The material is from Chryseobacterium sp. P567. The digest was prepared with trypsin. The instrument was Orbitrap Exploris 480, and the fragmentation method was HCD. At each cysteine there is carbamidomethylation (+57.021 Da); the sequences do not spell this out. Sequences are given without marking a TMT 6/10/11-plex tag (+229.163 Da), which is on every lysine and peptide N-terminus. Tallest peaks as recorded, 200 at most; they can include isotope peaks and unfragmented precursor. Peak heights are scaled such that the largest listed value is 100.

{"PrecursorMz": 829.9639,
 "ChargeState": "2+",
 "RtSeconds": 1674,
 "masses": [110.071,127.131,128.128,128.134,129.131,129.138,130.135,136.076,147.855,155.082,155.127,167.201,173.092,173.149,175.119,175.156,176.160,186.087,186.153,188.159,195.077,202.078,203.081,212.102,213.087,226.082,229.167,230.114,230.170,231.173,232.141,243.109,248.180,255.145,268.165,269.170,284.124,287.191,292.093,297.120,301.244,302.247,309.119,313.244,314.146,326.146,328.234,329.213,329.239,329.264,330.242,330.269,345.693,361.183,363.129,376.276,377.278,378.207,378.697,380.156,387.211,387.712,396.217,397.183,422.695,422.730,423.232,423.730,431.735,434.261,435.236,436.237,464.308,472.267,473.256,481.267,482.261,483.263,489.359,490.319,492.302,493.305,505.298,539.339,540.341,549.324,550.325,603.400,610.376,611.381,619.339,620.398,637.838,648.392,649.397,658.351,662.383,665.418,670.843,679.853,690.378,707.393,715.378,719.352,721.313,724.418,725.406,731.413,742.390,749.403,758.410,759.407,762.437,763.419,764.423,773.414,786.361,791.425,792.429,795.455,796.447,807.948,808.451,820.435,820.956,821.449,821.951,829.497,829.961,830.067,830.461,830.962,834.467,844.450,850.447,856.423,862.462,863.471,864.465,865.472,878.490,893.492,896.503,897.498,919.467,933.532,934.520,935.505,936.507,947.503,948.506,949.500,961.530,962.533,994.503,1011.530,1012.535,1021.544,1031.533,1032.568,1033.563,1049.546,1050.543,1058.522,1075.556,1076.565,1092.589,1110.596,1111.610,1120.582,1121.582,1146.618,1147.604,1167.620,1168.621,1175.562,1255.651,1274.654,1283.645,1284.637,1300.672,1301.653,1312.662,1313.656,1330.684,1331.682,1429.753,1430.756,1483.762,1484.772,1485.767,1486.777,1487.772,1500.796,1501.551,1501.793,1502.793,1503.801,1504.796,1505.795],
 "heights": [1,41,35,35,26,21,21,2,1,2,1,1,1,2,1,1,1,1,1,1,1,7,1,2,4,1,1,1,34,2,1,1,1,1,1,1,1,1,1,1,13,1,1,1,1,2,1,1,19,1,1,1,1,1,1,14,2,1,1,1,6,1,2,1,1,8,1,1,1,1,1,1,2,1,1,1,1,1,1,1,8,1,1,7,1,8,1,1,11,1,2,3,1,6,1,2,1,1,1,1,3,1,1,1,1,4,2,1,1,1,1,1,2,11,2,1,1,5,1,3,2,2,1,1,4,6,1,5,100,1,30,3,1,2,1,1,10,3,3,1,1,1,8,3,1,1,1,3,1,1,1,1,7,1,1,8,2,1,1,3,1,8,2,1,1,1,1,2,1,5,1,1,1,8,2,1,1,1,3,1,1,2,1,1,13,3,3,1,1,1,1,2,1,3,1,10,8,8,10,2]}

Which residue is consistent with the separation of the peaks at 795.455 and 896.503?
With a residue mass of 101.048, threonine (T) matches the gap of 101.048.

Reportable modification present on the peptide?
Yes, record deamidation on N5.

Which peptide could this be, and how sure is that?
VYGVN(+0.98)TANAYK (0.99)

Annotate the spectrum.
m/z 376.28: y1 +K
m/z 539.34: y2 +Y
m/z 610.38: y3 +A
m/z 724.42: y4 +N
m/z 795.46: y5 +A
m/z 896.50: y6 +T
m/z 1011.53: y7 +N(+0.98)
m/z 1110.60: y8 +V
m/z 1167.62: y9 +G
m/z 1330.68: y10 +Y
m/z 329.24: b1 +V
m/z 492.30: b2 +Y
m/z 549.32: b3 +G
m/z 648.39: b4 +V
m/z 763.42: b5 +N(+0.98)
m/z 935.51: b7 +TA
m/z 1049.55: b8 +N
m/z 1120.58: b9 +A
m/z 1283.65: b10 +Y
m/z 707.39: y4-NH3
m/z 878.49: y6-H2O
m/z 994.50: y7-NH3
m/z 1092.59: y8-H2O
m/z 1312.66: y10-H2O
m/z 1313.66: y10-NH3
m/z 1031.53: b8-H2O
m/z 301.24: a1
m/z 464.31: a2
m/z 620.40: a4
m/z 1255.65: a10
m/z 820.96: parent-H2O 2+
m/z 821.45: parent-NH3 2+
m/z 829.96: parent 2+
m/z 155.08: int. TA-H2O
m/z 173.09: int. TA
m/z 186.09: int. AN
m/z 136.08: Y immonium
m/z 230.17: whole tag
m/z 127.13: tag reporter
m/z 128.13: tag reporter
m/z 128.13: tag reporter
m/z 129.13: tag reporter
m/z 129.14: tag reporter
m/z 130.14: tag reporter
m/z 231.17: whole tag 13C
m/z 302.25: a1 13C
m/z 330.24: b1 13C
m/z 377.28: y1 13C
m/z 493.31: b2 13C
m/z 540.34: y2 13C
m/z 550.33: b3 13C
m/z 611.38: y3 13C
m/z 649.40: b4 13C
m/z 764.42: b5 13C
m/z 821.95: parent-NH3 2+ 13C
m/z 830.46: parent 2+ 13C
m/z 830.96: parent 2+ 13C2
m/z 897.50: y6 13C
m/z 936.51: b7 13C
m/z 1012.54: y7 13C
m/z 1050.54: b8 13C
m/z 1121.58: b9 13C
m/z 1168.62: y9 13C
m/z 1331.68: y10 13C

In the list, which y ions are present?
y1, y2, y3, y4, y5, y6, y7, y8, y9 and y10.